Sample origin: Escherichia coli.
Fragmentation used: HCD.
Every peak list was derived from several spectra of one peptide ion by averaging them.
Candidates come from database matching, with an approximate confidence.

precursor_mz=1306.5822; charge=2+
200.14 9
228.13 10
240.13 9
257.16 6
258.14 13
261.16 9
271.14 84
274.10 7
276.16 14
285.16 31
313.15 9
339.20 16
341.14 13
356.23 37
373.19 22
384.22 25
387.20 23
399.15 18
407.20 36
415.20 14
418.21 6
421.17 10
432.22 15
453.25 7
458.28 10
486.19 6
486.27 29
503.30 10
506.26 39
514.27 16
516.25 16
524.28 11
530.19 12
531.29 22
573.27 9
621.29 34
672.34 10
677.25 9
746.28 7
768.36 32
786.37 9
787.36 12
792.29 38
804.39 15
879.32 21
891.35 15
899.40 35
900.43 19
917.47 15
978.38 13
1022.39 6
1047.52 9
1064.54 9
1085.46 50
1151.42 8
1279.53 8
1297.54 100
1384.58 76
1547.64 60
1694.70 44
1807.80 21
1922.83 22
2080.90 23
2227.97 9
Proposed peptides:
#1 VGN[+0.9840]LFSADLFYSPDGEMFDVMEK | 99%
Modified residues: deamidation on N3
Molecular formula: C118H170N24O39S2
Matched intensity: 54%
Backbone bonds with an ion: 15 of 22
Protein match: Purine nucleoside phosphorylase DeoD-type (deoD, P0ABP8)
Organism: Escherichia coli
Assigned peaks:
200.14 9 ?
228.13 10 ?
240.13 9 ?
257.16 6 ?
258.14 13 y_2-H2O
261.16 9 internal LF
271.14 84 ?
274.10 7 internal SAD
276.16 14 y_2
285.16 31 ?
313.15 9 ?
339.20 16 ?
341.14 13 ?
356.23 37 ?
373.19 22 ?
384.22 25 ?
387.20 23 ?
399.15 18 internal PDGE
407.20 36 y_3
415.20 14 ?
418.21 6 ?
421.17 10 internal FSAD
432.22 15 ?
453.25 7 ?
458.28 10 ?
486.19 6 ?
486.27 29 ?
503.30 10 ?
506.26 39 y_4
514.27 16 b_5-H2O
516.25 16 ?
524.28 11 ?
530.19 12 internal PDGEM
531.29 22 ?
573.27 9 ?
621.29 34 y_5
672.34 10 b_7-H2O
677.25 9 internal PDGEMF
746.28 7 ?
768.36 32 y_6
786.37 9 ?
787.36 12 b_8-H2O
792.29 38 ?
804.39 15 ?
879.32 21 ?
891.35 15 ?
899.40 35 y_7
900.43 19 ?
917.47 15 ?
978.38 13 ?
1022.39 6 ?
1047.52 9 b_10-H2O
1064.54 9 ?
1085.46 50 y_9
1151.42 8 ?
1279.53 8 y_11-H2O
1297.54 100 y_11
1384.58 76 y_12
1547.64 60 y_13
1694.70 44 y_14
1807.80 21 y_15
1922.83 22 y_16
2080.90 23 y_18
2227.97 9 y_19